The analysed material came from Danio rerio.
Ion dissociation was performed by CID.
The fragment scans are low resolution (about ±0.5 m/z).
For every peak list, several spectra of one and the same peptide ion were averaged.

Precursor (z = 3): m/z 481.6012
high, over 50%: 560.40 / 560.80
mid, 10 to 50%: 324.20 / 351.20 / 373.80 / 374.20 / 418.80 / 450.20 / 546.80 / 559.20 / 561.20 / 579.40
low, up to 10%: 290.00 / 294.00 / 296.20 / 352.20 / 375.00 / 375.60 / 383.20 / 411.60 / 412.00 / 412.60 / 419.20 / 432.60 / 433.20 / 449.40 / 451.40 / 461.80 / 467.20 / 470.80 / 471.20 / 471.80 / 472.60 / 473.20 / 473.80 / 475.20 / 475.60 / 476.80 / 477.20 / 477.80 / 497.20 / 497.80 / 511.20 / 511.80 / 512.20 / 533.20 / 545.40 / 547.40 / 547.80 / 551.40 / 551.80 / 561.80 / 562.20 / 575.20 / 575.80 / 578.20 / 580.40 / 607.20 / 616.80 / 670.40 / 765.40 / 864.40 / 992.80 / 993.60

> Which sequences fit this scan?
#1 E[Glu->pyro-Glu]VIPTDKVEVGFK | very strong, 99%

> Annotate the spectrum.
y3	351.20
y4	450.20
y5	579.40
y9²⁺	511.80
y10²⁺	560.40
b3	324.20
b7	765.40
b8	864.40
b8²⁺	432.60
b9	993.60
b9²⁺	497.20
b10²⁺	546.80
a3	296.20
y10³⁺ or b7-H2O²⁺	374.20
parent-H2O³⁺	475.60
y3 13C	352.20
y4 13C	451.40
y5 13C	580.40